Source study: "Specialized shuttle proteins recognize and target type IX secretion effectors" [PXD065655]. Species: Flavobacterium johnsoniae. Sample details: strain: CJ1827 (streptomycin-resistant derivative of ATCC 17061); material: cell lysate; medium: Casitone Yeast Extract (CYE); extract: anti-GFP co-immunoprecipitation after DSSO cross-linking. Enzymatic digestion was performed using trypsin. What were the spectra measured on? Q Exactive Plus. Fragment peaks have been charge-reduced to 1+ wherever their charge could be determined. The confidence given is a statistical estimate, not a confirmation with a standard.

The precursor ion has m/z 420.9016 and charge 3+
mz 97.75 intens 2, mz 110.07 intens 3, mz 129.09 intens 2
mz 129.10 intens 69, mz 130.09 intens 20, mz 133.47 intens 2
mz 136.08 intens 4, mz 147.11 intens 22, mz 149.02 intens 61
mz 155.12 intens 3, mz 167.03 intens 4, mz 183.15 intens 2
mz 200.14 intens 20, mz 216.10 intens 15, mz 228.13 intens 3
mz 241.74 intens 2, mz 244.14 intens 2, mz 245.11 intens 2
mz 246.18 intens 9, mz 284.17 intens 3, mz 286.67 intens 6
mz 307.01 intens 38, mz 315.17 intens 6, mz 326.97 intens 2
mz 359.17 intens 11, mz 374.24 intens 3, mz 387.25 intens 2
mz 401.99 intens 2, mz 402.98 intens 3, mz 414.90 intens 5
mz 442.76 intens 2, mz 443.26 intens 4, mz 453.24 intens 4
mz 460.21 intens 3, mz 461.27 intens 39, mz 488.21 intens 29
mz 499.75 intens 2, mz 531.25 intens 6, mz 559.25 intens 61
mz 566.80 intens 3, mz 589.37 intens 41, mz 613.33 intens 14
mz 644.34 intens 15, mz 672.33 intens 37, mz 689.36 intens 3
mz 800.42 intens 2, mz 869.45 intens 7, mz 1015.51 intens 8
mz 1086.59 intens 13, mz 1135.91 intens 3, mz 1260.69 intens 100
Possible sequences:
- SRDEAIKSQVK - 0.99
Modifications: none | Molecular formula: C52H93N17O19 | Precursor mass error: -0.3 ppm | Matched intensity: 75% | Bonds covered: 9 of 10 | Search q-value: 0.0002 | Protein's organism: Flavobacterium johnsoniae | Precursor neutral mass: 1259.683 Da
What each peak is: 1260.69: prec | 129.10: y(1)-H2O | 559.25: b(5) | 589.37: y(5) | 461.27: y(4) | 672.33: b(6) | 488.21: b(4) | 147.11: y(1) | 200.14: internal QV-CO | 130.09: y(1)-NH3 | 644.34: a(6) | 216.10: internal SQ | 359.17: b(3) | 246.18: y(2) | 1015.51: b(9) | 286.67: y(5)-NH3++ | 531.25: a(5) | 315.17: internal SQV | 414.90: prec-H2O+++ | 443.26: y(4)-H2O | 460.21: a(4) | 228.13: internal QV | 374.24: y(3) | 442.76: y(8)-H2O++ | 499.75: b(9)-NH3++ | 387.25: y(7)++ | 800.42: b(7) | 244.14: b(2)